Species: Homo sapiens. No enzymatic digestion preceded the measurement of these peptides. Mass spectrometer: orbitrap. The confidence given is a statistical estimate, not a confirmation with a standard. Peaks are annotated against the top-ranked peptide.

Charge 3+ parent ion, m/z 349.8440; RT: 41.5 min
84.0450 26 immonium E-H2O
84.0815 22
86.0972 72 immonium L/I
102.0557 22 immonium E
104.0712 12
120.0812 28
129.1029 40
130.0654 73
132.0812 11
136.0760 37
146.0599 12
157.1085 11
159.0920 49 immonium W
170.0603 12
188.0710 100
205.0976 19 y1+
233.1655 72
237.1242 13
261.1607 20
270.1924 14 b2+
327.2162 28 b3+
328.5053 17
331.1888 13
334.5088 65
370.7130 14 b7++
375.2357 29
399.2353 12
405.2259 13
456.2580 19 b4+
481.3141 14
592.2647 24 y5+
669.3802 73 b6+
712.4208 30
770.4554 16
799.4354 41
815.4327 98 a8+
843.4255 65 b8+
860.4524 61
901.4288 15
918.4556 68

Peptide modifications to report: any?
No modifications to list.

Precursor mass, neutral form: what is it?
Neutral mass = 3 × (m/z − 1.00728) = 1046.510 Da.

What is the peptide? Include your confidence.
RIGEGRACW
Estimated probability: 99%

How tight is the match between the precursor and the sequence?
That is an error of +2.1 ppm, since the calculated m/z is 349.8433.

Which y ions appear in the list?
y1 and y5.

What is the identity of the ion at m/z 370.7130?
The peak at m/z 370.7130 comes from b7++, that is, the first 7 residues (RIGEGRA), charge 2+.

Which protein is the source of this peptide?
G-protein-signaling modulator 2 (GPSM2, P81274), residues 318 to 326.